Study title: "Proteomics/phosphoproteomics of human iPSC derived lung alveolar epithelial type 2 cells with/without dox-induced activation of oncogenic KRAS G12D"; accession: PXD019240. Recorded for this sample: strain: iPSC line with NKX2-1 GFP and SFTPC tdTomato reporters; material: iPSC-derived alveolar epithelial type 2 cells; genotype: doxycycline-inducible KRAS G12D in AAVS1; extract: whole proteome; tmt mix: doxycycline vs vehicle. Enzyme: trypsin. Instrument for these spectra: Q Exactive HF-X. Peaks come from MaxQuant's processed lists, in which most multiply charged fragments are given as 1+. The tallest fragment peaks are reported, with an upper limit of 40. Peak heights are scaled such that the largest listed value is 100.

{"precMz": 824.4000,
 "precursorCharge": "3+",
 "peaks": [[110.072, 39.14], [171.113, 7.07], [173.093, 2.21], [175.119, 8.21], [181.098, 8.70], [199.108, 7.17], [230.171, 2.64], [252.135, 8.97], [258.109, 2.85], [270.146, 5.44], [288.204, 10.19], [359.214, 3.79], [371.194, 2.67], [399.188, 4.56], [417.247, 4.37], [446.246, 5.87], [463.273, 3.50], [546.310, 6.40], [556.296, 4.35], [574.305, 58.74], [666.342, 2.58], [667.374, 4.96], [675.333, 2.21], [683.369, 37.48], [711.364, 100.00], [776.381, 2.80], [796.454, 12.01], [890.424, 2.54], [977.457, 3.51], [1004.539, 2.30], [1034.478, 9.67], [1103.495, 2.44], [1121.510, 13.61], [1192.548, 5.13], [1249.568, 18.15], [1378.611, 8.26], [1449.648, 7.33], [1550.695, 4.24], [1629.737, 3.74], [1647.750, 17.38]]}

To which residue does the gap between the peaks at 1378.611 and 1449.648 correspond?
Difference 71.037, in line with alanine (A) (residue mass 71.037).

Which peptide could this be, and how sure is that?
* [+229.1629]-ESQHIPTAEGASGSNTEEEIR (99%)

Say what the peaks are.
110.072 H immonium
171.113 internal PT-CO
173.093 internal TA
175.119 y(1)
181.098 internal PT-H2O
199.108 internal PT
230.171 cleaved tag
252.135 internal PTA-H2O
258.109 internal AEG
270.146 internal PTA
288.204 y(2)
359.214 b(1)
399.188 internal PTAE
417.247 y(3)
446.246 b(2)
546.310 a(3)
556.296 b(3)-H2O
574.305 b(3)
675.333 y(5)
683.369 a(4)
711.364 b(4)
776.381 y(6)
890.424 y(7)
977.457 y(8)
1004.539 b(7)-H2O
1034.478 y(9)
1103.495 y(10)-H2O
1121.510 y(10)
1192.548 y(11)
1249.568 y(12)
1378.611 y(13)
1449.648 y(14)
1550.695 y(15)
1629.737 y(16)-H2O
1647.750 y(16)